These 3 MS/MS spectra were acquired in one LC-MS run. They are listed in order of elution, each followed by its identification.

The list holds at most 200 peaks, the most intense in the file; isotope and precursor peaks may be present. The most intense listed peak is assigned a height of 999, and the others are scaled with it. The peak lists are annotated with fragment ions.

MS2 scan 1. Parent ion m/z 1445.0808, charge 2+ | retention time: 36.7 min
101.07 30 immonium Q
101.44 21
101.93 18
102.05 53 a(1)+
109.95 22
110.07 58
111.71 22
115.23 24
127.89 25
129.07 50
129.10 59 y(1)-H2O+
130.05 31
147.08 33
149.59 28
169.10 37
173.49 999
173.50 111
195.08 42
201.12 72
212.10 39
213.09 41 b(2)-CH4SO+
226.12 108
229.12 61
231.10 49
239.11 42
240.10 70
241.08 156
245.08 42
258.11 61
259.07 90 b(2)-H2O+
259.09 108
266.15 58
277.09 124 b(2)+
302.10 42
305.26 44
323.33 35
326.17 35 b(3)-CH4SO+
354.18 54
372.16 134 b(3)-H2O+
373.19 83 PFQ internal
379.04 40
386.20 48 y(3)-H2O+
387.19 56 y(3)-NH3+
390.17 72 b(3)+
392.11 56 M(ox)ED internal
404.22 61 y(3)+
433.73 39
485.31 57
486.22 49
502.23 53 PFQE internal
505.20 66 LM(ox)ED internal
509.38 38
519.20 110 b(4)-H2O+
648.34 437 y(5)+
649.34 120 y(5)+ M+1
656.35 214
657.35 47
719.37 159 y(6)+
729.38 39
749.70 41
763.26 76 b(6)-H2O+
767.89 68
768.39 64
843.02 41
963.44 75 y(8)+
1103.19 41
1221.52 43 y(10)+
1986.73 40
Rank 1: EM(ox)LM(ox)EDVGSEEEQEEEDEAPFQEK, 90%
Molecular formula: C117H177N27O54S2
Bonds covered: 7 of 23

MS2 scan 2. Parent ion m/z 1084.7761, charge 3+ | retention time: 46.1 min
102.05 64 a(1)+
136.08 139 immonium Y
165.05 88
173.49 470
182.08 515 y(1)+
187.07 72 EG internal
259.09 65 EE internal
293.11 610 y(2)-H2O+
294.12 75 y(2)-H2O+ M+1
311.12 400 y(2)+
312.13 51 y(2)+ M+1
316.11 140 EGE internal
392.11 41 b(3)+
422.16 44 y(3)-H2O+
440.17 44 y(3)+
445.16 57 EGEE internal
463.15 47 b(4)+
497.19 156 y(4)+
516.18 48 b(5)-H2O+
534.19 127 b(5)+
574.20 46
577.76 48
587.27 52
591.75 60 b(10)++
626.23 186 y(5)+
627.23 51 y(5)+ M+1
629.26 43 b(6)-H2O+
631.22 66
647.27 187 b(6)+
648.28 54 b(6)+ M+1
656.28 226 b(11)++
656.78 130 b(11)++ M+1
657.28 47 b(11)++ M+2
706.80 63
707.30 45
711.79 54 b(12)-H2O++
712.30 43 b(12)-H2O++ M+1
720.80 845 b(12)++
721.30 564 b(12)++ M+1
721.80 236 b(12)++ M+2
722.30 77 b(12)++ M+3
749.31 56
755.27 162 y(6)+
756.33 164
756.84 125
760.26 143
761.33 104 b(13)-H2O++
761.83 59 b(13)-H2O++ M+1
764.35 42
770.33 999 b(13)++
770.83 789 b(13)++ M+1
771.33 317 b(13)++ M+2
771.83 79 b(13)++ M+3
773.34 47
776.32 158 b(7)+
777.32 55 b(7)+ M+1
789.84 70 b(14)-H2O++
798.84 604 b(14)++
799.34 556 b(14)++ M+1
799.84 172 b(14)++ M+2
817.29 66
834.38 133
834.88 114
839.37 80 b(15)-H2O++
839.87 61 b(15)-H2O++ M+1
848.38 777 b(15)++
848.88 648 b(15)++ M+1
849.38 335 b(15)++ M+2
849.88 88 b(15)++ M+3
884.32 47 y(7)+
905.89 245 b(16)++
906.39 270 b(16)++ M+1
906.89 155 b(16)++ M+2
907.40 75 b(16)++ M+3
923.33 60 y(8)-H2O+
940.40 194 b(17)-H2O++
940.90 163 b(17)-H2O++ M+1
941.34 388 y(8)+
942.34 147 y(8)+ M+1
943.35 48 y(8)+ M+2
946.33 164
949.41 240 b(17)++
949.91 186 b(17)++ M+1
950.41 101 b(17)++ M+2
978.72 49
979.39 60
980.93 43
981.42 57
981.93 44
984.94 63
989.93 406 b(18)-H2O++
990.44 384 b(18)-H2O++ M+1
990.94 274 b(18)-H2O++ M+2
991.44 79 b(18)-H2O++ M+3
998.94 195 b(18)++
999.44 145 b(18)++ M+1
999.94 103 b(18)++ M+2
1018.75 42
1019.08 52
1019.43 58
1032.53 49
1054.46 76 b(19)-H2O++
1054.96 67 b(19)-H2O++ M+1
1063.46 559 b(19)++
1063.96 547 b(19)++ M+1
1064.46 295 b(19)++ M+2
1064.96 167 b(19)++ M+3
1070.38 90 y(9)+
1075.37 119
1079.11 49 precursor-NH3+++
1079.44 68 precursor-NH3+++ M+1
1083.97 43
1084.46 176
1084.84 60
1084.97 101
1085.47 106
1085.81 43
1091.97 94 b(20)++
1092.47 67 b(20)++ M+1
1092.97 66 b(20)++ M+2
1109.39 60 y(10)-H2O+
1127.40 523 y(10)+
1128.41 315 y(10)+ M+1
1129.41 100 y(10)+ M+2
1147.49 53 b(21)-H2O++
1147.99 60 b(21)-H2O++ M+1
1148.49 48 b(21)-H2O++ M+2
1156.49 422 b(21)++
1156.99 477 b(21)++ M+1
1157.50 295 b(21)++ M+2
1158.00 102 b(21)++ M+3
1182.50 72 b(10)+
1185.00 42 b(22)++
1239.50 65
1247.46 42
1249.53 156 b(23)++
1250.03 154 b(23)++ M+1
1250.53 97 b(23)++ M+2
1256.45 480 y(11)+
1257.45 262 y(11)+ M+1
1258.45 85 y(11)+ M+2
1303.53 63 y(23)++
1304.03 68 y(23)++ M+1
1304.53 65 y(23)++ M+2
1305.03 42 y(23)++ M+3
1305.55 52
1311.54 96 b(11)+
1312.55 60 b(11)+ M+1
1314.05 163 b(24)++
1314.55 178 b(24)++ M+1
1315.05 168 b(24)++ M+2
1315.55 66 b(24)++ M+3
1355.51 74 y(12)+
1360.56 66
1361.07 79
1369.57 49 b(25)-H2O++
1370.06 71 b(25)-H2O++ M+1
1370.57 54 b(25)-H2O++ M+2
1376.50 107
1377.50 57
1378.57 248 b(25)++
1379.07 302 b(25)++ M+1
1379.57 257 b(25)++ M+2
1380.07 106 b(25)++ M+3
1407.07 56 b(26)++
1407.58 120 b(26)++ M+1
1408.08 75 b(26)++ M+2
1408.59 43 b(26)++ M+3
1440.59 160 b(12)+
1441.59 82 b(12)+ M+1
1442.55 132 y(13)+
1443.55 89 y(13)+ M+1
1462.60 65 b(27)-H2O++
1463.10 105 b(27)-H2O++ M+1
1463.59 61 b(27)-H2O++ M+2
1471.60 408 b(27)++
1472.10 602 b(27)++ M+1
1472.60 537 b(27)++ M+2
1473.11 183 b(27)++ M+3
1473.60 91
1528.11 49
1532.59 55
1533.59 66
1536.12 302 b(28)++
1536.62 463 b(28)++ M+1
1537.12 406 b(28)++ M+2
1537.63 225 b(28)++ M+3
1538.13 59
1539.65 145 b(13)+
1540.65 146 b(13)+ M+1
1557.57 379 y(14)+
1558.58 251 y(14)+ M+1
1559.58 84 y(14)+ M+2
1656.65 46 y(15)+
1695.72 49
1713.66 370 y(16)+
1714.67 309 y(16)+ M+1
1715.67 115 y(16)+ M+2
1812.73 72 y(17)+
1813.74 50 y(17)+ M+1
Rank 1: EDM(ox)AALEKDYEEVGVDSVEGEGEEEGEEY, 98%
Molecular formula: C134H198N30O62S
Bonds covered: 24 of 28

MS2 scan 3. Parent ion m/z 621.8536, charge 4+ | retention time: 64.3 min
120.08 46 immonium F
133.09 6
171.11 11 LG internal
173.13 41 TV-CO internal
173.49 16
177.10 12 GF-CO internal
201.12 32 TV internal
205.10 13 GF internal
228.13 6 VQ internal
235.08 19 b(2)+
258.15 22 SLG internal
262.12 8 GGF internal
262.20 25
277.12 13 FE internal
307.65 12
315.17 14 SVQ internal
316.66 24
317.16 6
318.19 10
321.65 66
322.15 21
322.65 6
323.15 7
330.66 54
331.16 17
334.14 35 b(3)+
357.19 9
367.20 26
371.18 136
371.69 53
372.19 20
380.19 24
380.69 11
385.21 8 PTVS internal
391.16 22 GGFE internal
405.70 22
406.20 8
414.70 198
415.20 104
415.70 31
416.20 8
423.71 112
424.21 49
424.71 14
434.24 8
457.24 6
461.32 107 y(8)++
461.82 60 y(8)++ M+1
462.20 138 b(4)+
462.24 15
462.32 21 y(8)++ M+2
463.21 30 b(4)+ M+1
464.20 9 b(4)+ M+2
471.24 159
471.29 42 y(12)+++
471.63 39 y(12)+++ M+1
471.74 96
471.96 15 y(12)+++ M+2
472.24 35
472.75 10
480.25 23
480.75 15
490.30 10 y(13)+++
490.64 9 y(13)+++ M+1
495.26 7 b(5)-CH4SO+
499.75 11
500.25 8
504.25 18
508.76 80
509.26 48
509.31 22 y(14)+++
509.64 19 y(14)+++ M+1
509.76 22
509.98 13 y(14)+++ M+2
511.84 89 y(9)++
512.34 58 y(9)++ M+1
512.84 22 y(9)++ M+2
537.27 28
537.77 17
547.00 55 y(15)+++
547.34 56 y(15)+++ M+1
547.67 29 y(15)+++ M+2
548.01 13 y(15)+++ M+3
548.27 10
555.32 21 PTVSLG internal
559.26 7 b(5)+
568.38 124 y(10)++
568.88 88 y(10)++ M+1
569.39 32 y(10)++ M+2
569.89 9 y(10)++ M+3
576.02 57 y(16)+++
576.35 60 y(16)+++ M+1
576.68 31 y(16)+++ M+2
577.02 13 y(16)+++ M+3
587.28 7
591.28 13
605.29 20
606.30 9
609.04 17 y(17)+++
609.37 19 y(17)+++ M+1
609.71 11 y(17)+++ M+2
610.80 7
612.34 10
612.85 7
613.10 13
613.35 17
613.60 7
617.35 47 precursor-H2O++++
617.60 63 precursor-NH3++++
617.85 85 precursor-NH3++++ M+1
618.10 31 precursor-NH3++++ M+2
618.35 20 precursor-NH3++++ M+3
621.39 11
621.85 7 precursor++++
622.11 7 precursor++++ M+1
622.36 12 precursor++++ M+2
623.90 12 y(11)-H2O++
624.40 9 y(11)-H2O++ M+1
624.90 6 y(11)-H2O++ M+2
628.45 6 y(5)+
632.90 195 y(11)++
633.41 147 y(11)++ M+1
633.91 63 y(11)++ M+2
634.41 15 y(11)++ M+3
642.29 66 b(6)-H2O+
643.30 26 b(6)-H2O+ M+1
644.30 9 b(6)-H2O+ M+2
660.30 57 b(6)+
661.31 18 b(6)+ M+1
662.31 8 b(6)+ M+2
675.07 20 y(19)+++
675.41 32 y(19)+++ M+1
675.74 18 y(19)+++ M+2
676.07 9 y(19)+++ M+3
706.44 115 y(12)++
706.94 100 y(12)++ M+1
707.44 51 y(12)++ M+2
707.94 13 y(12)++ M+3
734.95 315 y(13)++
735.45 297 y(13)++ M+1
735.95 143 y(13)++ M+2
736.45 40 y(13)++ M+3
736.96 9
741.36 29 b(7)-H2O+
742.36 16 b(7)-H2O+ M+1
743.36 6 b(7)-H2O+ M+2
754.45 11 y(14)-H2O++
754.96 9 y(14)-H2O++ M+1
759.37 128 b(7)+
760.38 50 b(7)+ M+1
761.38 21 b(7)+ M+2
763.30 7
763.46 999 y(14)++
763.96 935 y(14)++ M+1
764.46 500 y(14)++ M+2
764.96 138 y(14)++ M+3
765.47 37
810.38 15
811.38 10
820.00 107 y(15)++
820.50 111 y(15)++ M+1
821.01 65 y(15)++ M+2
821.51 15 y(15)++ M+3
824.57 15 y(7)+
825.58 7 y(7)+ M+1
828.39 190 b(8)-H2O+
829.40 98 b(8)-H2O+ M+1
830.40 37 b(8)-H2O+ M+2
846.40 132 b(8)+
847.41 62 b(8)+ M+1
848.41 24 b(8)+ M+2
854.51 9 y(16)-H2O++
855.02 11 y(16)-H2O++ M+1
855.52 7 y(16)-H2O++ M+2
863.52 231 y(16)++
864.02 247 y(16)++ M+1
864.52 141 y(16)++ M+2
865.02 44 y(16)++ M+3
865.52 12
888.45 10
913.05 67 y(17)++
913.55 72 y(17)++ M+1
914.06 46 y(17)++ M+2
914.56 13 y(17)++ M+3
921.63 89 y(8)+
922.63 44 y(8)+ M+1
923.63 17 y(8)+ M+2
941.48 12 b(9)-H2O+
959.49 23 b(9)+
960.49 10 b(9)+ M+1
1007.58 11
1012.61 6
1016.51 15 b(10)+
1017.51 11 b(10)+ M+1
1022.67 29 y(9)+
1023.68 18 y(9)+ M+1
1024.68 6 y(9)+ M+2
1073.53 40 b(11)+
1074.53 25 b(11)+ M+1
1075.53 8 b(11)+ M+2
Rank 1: M(ox)SVQPTVSLGGFEITPPVVLRLK, 99%
Molecular formula: C113H190N28O32S
Bonds covered: 16 of 22

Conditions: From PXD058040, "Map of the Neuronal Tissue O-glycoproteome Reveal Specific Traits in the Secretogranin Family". Derived from Homo sapiens. The study maps GalNAc-type O-glycosylation and glycosaminoglycan (GAG) attachment sites on neuronal proteins. These runs analyse GAG-glycopeptides from the secretome of wild-type SH-SY5Y neuroblastoma cells, used to identify GAG attachment sites, for example on Chromogranin A. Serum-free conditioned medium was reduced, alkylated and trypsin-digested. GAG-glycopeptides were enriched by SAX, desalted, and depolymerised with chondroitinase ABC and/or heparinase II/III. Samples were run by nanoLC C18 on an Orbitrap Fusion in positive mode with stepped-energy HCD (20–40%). Recorded for this sample: strain: SH-SY5Y; material: conditioned culture medium (secretome); genotype: wild type; medium: serum-free RPMI. The enzyme used for digestion was trypsin. Tandem mass spectra were obtained on Orbitrap Fusion by means of HCD fragmentation.